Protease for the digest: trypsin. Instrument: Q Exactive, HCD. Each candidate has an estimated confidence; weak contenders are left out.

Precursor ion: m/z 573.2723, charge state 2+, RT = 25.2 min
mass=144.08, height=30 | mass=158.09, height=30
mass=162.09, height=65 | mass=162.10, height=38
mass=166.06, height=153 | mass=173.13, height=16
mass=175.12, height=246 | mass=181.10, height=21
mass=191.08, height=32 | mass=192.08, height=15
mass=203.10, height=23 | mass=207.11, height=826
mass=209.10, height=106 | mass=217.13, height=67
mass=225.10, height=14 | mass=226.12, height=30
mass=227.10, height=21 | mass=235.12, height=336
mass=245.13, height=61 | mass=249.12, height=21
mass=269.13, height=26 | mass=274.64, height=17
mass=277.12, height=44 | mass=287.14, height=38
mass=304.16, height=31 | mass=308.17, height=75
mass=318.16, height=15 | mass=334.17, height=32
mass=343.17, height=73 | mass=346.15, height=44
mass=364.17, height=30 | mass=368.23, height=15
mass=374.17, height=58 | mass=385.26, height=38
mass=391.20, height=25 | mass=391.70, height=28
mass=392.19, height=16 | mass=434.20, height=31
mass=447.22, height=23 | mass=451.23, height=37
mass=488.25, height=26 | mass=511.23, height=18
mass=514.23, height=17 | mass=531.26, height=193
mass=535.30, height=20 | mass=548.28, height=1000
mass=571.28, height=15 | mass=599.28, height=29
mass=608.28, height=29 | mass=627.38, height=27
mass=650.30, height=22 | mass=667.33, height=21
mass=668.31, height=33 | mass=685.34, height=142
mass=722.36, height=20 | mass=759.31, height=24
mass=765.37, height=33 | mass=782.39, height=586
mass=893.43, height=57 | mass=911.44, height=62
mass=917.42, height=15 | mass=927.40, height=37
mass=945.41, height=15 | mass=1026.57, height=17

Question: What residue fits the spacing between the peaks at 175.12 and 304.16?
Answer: The gap is 129.04, which matches glutamate (E), residue mass 129.04.

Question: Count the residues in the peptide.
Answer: Residue count: 9.

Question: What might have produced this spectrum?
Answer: SFEPHPFER - 99%

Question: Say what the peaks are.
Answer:
ion	m/z
y1-NH3	158.09
y1	175.12
a2	207.11
internal PF-CO	217.13
internal EP	227.10
internal PH	235.12
internal PF	245.13
internal FE-CO	249.12
y4^2+	274.64
internal FE	277.12
y2-NH3	287.14
y2	304.16
y5-H2O^2+	334.17
y5^2+	343.17
internal FEP	374.17
y6^2+	391.70
y3-NH3	434.20
y7-H2O^2+	447.22
y3	451.23
internal FEPH	511.23
y4-NH3	531.26
y4	548.28
internal PHPFE	608.28
y5-H2O	667.33
y5	685.34
y6-NH3	765.37
y6	782.39
y7-H2O	893.43
y7	911.44

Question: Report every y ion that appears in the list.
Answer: y1, y2, y3, y4, y5, y6 and y7.